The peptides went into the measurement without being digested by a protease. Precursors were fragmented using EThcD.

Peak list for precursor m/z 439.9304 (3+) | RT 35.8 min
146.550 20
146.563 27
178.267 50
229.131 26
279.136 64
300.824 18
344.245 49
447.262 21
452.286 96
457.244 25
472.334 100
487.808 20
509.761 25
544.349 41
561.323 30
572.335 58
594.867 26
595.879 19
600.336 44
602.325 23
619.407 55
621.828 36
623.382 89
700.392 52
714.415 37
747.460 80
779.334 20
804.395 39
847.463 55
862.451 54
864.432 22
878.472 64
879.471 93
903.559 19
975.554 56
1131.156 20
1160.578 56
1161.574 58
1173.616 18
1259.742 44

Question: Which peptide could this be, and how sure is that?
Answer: RAVKFQRAITGA
Reliability: 99%

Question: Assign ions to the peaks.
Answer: 344.25 is c3; 452.29 is c7 2+; 472.33 is c4; 487.81 is c8 2+; 544.35 is c9 2+; 572.34 is z6; 594.87 is c10 2+; 619.41 is c5; 623.38 is c11 2+; 700.39 is z7; 747.46 is c6; 847.46 is z8; 903.56 is c7; 975.55 is z9

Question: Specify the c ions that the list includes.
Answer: c3, c4, c5, c6, c7, c8, c9, c10 and c11.

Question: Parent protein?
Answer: Large ribosomal subunit protein eL24 (RPL24, P83731), residues 74 to 85.